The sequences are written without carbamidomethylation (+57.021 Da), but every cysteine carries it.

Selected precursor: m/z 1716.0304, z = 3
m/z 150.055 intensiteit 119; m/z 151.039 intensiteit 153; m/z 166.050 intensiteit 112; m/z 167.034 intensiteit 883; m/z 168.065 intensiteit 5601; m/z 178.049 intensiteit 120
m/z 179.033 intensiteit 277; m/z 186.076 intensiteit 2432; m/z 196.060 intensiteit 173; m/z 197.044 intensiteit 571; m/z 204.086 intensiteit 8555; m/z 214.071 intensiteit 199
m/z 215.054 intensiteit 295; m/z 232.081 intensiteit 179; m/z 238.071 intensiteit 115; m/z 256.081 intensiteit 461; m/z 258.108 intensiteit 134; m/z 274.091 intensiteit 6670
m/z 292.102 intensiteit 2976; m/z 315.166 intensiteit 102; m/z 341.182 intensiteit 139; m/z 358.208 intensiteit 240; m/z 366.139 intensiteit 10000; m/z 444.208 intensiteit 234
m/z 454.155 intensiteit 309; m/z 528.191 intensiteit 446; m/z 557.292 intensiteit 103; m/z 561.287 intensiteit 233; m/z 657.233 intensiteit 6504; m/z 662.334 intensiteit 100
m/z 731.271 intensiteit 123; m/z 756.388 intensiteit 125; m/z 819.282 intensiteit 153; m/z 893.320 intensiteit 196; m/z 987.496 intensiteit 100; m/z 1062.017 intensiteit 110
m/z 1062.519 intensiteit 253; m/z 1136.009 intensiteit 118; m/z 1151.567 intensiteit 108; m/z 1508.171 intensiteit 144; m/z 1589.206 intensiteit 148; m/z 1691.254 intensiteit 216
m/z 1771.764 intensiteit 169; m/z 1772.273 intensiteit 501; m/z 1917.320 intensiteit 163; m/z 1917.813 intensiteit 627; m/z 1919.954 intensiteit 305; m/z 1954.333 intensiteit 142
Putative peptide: SVQEIQATFFYFTPN(+3226.13)K (fairly high, 90%)
Mods: an N-glycan of composition HexNAc6Hex7NeuAc3 on N15
Molecular formula: C214H329N29O115
Calculated monoisotopic mass: 5145.0788 Da
Mass error: -1.8 ppm
Backbone bonds with an ion: 6 of 15
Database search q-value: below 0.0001
Observed mass: 5145.069 Da
Residues whose order the peaks leave open: S1-Q3, Q6-A7, T8-F10, Y11-T13, P14-K16
Annotation: oxonium HexHexNAc (366.14) | oxonium HexNAc (204.09) | oxonium NeuAc-H2O (274.09) | oxonium HexHexNAcNeuAc (657.23) | oxonium HexNAc-2H2O (168.07) | oxonium NeuAc (292.10) | oxonium HexNAc-H2O (186.08) | oxonium Hex2HexNAc (528.19) | Y0 (1919.95) | Y1^2+ isotope (1062.52) | y3 (358.21) | b4 (444.21) | y3-NH3 (341.18) | int(QE) (258.11) | b7 (756.39) | Y1^2+ (1062.02) | b10 (1151.57) | b5 (557.29) | b3 (315.17)

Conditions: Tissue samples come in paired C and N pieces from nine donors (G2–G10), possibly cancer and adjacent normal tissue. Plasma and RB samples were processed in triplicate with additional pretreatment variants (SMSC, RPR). Recorded for this sample: material: plasma. Protease: trypsin. Fragmented using HCD.